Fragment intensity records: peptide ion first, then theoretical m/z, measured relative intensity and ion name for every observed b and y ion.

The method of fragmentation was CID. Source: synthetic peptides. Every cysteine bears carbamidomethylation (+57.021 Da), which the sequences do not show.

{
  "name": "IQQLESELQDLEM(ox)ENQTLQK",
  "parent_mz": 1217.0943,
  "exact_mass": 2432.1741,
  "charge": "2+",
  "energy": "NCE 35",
  "msms": [[370.208,4,"b3"],[388.255,6,"y3"],[483.293,7,"b4"],[489.303,17,"y4"],[612.335,12,"b5"],[617.362,11,"y5"],[682.822,6,"y11++"],[699.367,5,"b6"],[731.405,30,"y6"],[803.393,1,"y13++"],[828.410,22,"b7"],[860.447,33,"y7"],[911.430,3,"y15++"],[941.494,36,"b8"],[975.952,2,"y16++"],[1007.483,76,"y8"],[1032.494,4,"y17++"],[1069.552,38,"b9"],[1096.523,17,"y18++"],[1136.525,90,"y9"],[1160.552,5,"y19++"],[1184.579,58,"b10"],[1249.609,51,"y10"],[1297.663,33,"b11"],[1364.636,100,"y11"],[1426.706,36,"b12"],[1492.695,58,"y12"],[1573.741,15,"b13"],[1605.779,55,"y13"],[1702.784,18,"b14"],[1734.821,18,"y14"],[1816.827,7,"b15"],[1821.854,47,"y15"],[1944.885,17,"b16"],[1950.896,13,"y16"]]
}

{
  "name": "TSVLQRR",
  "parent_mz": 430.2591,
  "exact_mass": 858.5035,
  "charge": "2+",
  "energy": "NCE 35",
  "msms": [[175.119,100,"y1"],[189.087,34,"b2"],[286.685,21,"y4++"],[288.155,26,"b3"],[331.220,15,"y2"],[336.219,42,"y5++"],[343.203,5,"b6++"],[379.735,58,"y6++"],[401.239,24,"b4"],[459.279,27,"y3"],[529.298,6,"b5"],[572.363,26,"y4"],[671.431,10,"y5"],[685.399,73,"b6"]]
}

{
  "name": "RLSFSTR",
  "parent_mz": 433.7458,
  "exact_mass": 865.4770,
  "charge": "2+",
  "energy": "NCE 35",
  "msms": [[175.119,58,"y1"],[270.192,6,"b2"],[276.167,7,"y2"],[346.690,9,"b6++"],[357.224,8,"b3"],[363.199,8,"y3"],[504.293,34,"b4"],[510.267,10,"y4"],[591.325,50,"b5"],[597.299,68,"y5"],[692.373,85,"b6"],[710.383,100,"y6"]]
}